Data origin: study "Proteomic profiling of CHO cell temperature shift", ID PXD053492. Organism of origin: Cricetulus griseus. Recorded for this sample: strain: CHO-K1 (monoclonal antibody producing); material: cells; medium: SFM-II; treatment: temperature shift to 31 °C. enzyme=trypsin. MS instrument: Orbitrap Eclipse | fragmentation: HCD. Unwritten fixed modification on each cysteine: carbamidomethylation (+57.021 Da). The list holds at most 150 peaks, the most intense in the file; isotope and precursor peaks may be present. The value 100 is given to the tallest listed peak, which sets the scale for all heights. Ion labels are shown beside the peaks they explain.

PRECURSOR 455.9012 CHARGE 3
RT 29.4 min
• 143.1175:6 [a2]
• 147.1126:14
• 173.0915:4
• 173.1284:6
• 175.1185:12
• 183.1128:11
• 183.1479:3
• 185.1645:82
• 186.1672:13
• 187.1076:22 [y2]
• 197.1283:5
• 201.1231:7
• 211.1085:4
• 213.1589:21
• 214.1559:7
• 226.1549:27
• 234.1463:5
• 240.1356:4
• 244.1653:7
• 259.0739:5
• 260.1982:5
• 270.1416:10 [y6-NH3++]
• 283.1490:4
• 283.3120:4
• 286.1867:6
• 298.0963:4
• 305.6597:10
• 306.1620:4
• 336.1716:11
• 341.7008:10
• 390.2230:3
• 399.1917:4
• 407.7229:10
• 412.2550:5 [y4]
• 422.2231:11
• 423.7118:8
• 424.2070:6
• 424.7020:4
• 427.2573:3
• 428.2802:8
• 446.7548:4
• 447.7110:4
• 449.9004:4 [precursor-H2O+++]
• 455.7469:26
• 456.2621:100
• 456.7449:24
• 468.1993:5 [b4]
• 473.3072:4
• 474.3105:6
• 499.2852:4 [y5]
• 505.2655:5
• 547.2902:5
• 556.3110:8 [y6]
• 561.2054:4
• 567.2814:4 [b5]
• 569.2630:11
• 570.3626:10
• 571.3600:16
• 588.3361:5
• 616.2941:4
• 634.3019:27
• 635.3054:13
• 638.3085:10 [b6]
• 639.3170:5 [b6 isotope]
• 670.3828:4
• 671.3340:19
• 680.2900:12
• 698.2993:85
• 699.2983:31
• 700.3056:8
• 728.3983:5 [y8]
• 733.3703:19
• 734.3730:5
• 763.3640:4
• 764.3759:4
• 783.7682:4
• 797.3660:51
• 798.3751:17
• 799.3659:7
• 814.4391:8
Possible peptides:
* GIHCVAATGSPKPA - high, 90%
Mods: only the fixed ones
Molecular formula: C58H96N18O18S
Calculated monoisotopic mass: 1364.6871 Da
Precursor error: -3.9 ppm
Intensity explained: 9%
Cleavages seen: 7 of 13
Taxon: Cricetulus griseus
Likely also present: IVEM(+15.99)STSK (2+), giving y1 at 147.11, b2 at 213.16, y2 at 234.15, y4 at 422.22, y5 at 569.26, y6 at 698.30, y7 at 797.37